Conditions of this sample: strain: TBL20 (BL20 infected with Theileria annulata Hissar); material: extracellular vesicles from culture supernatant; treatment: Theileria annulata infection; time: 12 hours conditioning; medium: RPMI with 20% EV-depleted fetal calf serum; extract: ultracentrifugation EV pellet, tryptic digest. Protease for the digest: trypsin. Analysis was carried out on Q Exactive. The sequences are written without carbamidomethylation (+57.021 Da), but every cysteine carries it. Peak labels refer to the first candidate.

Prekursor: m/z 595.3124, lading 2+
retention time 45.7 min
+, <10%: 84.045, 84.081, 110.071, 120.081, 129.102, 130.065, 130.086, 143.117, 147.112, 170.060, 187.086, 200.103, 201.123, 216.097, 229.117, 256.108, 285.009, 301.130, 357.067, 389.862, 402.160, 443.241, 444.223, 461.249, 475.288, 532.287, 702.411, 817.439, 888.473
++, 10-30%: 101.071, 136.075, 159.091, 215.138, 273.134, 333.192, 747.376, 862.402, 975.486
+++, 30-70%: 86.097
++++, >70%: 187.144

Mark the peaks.
84.045: Imm-Q-NH3
84.081: Imm-K-NH3
86.097: Imm-L/I
101.071: Imm-Q
129.102: y1-H2O
130.086: y1-NH3
147.112: y1
159.091: Imm-W
187.144: a2
200.103: internal QA
201.123: internal LD-CO
215.138: b2
216.097: internal SQ
229.117: internal LD
333.192: y2
402.160: internal DSQA
443.241: y3-H2O
444.223: y3-NH3
461.249: y3
532.287: y4
747.376: y6
862.402: y7
975.486: y8

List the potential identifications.
TLLDSQAQWK (99%)

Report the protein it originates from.
Intercellular adhesion molecule N-terminal domain-containing protein (LOC132342121, A0A3Q1M563), residues 114 to 123.

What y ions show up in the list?
y1, y2, y3, y4, y6, y7 and y8.

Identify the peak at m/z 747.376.
At m/z 747.376: y6, corresponding to the last 6 residues (SQAQWK), charge 1+.

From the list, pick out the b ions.
b2.